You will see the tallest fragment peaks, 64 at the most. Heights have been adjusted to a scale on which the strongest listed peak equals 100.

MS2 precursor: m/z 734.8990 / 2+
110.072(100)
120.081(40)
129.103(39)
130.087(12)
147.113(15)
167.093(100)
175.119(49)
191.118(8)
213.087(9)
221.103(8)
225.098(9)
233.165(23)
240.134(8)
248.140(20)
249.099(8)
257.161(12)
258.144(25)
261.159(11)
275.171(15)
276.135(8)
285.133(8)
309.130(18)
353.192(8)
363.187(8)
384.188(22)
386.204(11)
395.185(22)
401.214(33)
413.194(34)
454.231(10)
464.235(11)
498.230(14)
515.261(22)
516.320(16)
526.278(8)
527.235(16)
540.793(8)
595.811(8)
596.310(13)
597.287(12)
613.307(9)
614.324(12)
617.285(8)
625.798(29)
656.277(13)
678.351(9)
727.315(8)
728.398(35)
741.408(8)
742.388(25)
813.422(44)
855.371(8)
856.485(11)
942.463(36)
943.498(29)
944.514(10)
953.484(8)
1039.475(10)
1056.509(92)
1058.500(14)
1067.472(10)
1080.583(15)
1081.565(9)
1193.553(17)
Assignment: IFQHSKPDLQQK
Conf.: 99%
Lower-ranked matches: none found
Modified residues: none | Chemical formula: C66H105N19O19 | Calculated monoisotopic mass: 1467.7834 Da | Precursor mass error: +0.0 ppm | Share of listed intensity explained: 40% | Cleavages seen: 9 of 11 | Source protein: NBAS subunit of NRZ tethering complex (NBAS, A2RRP1) | Position in protein: 972-983 | Taxon: Homo sapiens | Residues the ladder does not order: P7-D8, L9-Q10
Interpreted peaks: {"y1": 147.113, "y2": 275.171, "y4": 516.320, "y6": 728.398, "y7": 856.485, "y9": 1080.583, "y9²⁺": 540.793, "y11²⁺": 678.351, "b2": 261.159, "b4": 526.278, "b5": 613.307, "b6": 741.408, "b8": 953.484, "y1-H2O": 129.103, "y1-NH3": 130.087, "y2-H2O": 257.161, "y2-NH3": 258.144, "y3-NH3": 386.204, "y5-NH3": 614.324, "y10-H2O²⁺": 595.811, "y10-NH3²⁺": 596.310, "a2": 233.165, "int. HSK": 353.192, "int. FQH": 413.194, "int. PDLQ": 454.231, "immonium H": 110.072, "immonium F": 120.081}

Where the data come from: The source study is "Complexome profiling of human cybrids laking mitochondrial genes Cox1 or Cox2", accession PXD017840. Organism: Homo sapiens. Cleaved with trypsin. Recorded with HCD fragmentation (instrument: Q Exactive).